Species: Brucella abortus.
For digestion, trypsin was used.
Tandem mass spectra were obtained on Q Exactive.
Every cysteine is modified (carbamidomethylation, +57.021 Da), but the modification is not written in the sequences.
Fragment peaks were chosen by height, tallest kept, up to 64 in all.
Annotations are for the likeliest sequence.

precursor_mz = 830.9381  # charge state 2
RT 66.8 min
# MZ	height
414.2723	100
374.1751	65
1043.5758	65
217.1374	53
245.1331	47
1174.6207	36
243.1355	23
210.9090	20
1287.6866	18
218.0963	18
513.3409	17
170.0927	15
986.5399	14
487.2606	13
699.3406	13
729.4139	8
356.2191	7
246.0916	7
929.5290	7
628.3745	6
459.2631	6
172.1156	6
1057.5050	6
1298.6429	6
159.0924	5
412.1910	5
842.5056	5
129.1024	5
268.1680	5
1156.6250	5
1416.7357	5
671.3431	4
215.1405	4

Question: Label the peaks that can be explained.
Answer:
y1-H2O	129.1024
internal IT	215.1405
a2	217.1374
internal LE	243.1355
b2	245.1331
internal MGG	246.0916
internal PGI	268.1680
internal LEL	356.2191
b3	374.1751
y4	414.2723
a4	459.2631
b4	487.2606
y5	513.3409
y6	628.3745
y7	729.4139
y8	842.5056
y9	929.5290
y10	986.5399
y11	1043.5758
y12-H2O	1156.6250
y12	1174.6207
y13	1287.6866
y14	1416.7357

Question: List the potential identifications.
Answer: MLELMGGSITDVPGIK (prob. 99%)

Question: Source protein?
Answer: Peptidase, T4 family (BruAb2_0832, Q577F9), residues 1 to 16.

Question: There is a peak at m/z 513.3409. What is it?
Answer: m/z 513.3409 is assigned as y5, that is, the last 5 residues (VPGIK), charge 1+.

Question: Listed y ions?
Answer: y4, y5, y6, y7, y8, y9, y10, y11, y12, y13 and y14.